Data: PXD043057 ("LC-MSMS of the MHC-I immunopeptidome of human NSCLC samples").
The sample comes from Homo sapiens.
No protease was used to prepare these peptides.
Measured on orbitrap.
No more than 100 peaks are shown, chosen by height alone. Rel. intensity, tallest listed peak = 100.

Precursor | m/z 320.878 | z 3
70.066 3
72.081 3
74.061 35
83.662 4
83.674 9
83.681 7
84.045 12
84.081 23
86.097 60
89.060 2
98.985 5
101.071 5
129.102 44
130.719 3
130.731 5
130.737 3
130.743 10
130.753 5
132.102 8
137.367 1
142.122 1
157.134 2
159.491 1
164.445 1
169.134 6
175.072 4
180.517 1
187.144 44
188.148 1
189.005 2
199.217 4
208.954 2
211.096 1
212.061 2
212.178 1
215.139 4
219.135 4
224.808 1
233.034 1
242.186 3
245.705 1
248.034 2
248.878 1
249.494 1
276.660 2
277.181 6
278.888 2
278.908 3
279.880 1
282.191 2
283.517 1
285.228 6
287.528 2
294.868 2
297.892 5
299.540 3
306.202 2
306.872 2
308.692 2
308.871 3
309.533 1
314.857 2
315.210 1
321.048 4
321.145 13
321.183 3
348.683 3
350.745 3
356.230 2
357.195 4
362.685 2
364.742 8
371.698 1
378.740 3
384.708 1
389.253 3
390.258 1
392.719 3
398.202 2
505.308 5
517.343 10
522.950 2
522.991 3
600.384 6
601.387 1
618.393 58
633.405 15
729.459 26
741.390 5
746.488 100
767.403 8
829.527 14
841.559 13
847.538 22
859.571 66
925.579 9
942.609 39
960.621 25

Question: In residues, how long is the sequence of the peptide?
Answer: 8 residues in total.

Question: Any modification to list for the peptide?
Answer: No reportable modification.

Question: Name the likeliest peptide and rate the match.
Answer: TIKTKRTI (prob. 99%)

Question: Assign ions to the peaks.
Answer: 746.488 -> y6, 859.571 -> y7, 86.097 -> immonium L/I, 618.393 -> y5, 187.144 -> a2, 74.061 -> a1, 729.459 -> y6-NH3, 960.621 -> parent, 84.081 -> immonium K-NH3, 829.527 -> b7, 841.559 -> y7-H2O, 517.343 -> y4, 132.102 -> y1, 364.742 -> b6(2+), 600.384 -> y5-H2O, 215.139 -> b2, 389.253 -> y3, 242.186 -> IK internal, 356.230 -> b6-NH3(2+), 390.258 -> y3 iso1, 601.387 -> y5-H2O iso1, 188.148 -> a2 iso1

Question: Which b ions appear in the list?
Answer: b2, b6 and b7.

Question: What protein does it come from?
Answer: Tubulin alpha-1A chain (TUBA1A, Q71U36), residues 334 to 341 (shared; other genes: 3).

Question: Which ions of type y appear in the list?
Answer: y1, y3, y4, y5, y6 and y7.

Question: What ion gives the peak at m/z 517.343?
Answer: The signal at m/z 517.343 corresponds to y4, namely the last 4 residues (KRTI), charge 1+.